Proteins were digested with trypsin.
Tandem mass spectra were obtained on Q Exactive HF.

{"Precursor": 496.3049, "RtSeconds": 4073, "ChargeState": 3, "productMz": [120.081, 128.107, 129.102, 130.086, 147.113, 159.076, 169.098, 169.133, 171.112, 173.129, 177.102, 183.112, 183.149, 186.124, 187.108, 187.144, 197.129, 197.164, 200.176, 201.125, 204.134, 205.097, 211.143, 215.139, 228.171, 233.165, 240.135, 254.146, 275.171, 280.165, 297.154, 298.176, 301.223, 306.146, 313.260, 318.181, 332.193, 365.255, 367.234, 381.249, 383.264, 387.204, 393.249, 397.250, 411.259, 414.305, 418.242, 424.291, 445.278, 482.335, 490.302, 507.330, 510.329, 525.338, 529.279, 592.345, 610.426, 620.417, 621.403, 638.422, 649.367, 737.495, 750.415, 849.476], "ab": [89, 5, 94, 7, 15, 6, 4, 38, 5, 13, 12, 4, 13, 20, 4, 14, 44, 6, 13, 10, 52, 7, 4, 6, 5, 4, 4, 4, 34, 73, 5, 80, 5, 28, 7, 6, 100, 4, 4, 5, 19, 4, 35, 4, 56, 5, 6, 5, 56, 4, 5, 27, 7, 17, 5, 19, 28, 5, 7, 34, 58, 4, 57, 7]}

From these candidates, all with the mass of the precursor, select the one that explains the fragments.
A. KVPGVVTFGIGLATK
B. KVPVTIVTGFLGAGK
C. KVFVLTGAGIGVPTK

Best fit: B

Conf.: 0.99
Fragment ions:
ion	m/z
y4	332.193
y1-H2O	129.102
immonium F	120.081
int. PVT	298.176
int. PVT-H2O	280.165
y7	649.367
y8	750.415
y5	445.278
b8-NH3 2+	411.259
y2	204.134
int. VP	197.129
int. VP-CO	169.133
y3	275.171
b6	638.422
int. TGF	306.146
a6	610.426
b5-H2O	507.330
y2-H2O	186.124
y6	592.345
b5	525.338
y1	147.113
int. TI-CO	187.144
a2	200.176
int. VT-CO	173.129
int. GF-CO	177.102
int. VT	201.125
y9	849.476
int. PVTIV	510.329
b6-NH3	621.403
y1-NH3	130.086
int. GF	205.097
int. TG	159.076
int. TI	215.139
int. GFL	318.181
precursor-H2O 3+	490.302
b2	228.171
b4	424.291
b6-H2O	620.417
int. LG	171.112
int. VT-H2O	183.112
y2-NH3	187.108
b7	737.495
b2-NH3	211.143